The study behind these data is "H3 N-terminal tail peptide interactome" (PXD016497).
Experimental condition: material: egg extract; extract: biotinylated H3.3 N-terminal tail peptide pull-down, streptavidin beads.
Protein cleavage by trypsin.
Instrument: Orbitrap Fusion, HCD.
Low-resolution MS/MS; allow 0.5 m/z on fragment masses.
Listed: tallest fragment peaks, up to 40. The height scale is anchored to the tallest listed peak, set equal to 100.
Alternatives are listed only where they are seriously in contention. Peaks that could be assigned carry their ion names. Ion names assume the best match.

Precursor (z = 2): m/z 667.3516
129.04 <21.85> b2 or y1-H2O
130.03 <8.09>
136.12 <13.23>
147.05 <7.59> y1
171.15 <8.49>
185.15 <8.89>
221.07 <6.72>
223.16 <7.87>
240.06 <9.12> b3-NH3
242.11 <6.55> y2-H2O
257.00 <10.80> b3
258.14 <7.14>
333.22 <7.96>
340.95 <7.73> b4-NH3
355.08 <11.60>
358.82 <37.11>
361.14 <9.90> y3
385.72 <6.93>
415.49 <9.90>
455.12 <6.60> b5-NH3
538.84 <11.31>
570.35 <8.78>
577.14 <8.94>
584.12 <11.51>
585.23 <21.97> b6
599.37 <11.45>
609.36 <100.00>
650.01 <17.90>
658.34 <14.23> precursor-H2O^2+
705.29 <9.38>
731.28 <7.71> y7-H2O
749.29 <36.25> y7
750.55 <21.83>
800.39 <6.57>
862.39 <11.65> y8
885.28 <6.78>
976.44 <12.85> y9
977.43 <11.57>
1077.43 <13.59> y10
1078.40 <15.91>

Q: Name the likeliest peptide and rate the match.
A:
  AGQTNLTEASTLK (0.99)